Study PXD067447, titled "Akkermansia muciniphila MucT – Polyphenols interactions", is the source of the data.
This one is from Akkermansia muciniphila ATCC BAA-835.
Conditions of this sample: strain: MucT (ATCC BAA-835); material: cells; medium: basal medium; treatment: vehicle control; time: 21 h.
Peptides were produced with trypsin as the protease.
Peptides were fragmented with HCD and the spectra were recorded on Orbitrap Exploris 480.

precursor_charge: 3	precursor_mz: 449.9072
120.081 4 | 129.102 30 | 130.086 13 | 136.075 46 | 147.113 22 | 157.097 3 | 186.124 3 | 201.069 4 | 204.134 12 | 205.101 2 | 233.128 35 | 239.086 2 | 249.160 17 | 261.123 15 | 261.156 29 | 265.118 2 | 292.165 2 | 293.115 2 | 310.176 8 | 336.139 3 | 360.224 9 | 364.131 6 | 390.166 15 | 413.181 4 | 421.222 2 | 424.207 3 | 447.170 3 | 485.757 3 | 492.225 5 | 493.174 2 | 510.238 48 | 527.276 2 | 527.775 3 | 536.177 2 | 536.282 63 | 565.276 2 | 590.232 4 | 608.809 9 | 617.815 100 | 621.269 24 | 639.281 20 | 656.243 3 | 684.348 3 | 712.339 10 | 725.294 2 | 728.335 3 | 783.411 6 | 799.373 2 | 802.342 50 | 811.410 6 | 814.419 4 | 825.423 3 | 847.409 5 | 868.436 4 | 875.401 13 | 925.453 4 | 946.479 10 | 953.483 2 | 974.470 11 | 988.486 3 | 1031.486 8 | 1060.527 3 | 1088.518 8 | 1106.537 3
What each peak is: y1 +K 147.11; y2 +G 204.13; y3 +G 261.16; y4 +V 360.22; y9^2+ 485.76; y10^2+ +T 536.28; y11^2+ +Y 617.82; b7 825.42; b8 +Y 988.49; y1-H2O 129.10; y1-NH3 130.09; y2-H2O 186.12; y9-NH3 953.48; y10-H2O^2+ 527.28; y10-NH3^2+ 527.78; y11-H2O^2+ 608.81; a2 249.16; internal VG 157.10; internal YT 265.12; internal YTR 421.22; F immonium 120.08; Y immonium 136.08
Interpretation: IYTRFSGYVGGK
Certainty: 0.99
Other possibilities: none
Modified residues: none
Theoretical neutral mass: 1346.6983 Da
Precursor error: +1.1 ppm
Share of listed intensity explained: 51%
Backbone bonds with an ion: 8 of 11
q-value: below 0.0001
Taxon: Akkermansia muciniphila
Order not fixed by the main ion series: R4-G7